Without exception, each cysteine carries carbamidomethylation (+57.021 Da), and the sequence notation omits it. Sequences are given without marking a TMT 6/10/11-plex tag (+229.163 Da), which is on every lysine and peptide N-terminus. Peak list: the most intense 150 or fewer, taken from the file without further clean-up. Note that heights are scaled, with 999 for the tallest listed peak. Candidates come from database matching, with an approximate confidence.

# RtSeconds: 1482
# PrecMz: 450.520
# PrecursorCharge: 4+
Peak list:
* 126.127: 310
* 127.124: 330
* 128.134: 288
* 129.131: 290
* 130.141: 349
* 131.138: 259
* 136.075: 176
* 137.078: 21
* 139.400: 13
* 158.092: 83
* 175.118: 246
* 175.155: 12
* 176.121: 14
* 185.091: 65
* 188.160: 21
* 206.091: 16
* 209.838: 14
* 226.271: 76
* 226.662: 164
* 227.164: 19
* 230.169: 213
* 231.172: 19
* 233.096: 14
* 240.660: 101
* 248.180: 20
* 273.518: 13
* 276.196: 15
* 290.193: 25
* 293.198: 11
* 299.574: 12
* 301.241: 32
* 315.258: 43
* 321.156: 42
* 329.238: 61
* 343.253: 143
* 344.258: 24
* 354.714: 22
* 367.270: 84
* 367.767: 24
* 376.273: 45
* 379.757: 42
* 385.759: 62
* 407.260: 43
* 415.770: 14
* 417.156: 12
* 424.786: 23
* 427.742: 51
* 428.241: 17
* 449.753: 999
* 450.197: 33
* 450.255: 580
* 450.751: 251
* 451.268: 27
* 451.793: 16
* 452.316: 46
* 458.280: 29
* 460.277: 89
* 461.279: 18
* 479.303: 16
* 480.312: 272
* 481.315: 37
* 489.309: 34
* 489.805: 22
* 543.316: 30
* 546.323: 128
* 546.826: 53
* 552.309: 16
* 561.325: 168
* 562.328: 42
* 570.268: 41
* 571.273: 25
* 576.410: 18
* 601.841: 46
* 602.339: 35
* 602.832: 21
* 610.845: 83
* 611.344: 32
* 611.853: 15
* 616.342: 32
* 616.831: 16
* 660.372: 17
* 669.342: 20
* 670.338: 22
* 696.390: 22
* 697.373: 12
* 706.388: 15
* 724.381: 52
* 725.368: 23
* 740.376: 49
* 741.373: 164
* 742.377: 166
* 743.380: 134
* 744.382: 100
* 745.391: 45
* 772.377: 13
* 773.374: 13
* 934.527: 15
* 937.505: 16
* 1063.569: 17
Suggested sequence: LHVENEDKK (near certain)
Mods: only the fixed ones
Share of listed intensity explained: 41%
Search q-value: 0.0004
Protein: Coatomer subunit delta (ARCN1, P48444)
Measured neutral mass: 1798.051 Da
Order taken from the database: none
Fragment assignments: 376.273 = y(1) | 367.270 = y(2)²⁺ | 424.786 = y(3)²⁺ | 489.309 = y(4)²⁺ | 546.323 = y(5)²⁺ | 610.845 = y(6)²⁺ | 660.372 = y(7)²⁺ | 343.253 = b(1) | 480.312 = b(2) | 240.660 = b(2)²⁺ | 290.193 = b(3)²⁺ | 354.714 = b(4)²⁺ | 601.841 = y(6)-H2O²⁺ | 315.258 = a(1) | 452.316 = a(2) | 230.169 = intact tag | 126.127 = reporter ion | 127.124 = reporter ion | 128.134 = reporter ion | 129.131 = reporter ion | 130.141 = reporter ion | 131.138 = reporter ion | 231.172 = intact tag iso1 | 344.258 = b(1) iso1 | 481.315 = b(2) iso1 | 546.826 = y(5)²⁺ iso1 | 602.339 = y(6)-H2O²⁺ iso1 | 611.344 = y(6)²⁺ iso1

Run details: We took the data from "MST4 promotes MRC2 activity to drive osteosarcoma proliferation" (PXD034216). Sample source (organism): Homo sapiens. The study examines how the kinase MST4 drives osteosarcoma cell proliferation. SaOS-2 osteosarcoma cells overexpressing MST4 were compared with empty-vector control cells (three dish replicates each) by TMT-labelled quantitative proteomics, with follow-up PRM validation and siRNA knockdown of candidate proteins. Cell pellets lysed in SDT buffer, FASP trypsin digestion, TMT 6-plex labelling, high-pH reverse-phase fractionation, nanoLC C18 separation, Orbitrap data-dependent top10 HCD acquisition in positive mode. Sample details: strain: SaOS-2; material: osteosarcoma cells; tmt mix: MST4 overexpression and empty vector control, three replicates each. The sample was digested using trypsin. MS/MS on Orbitrap Fusion, fragmentation by HCD.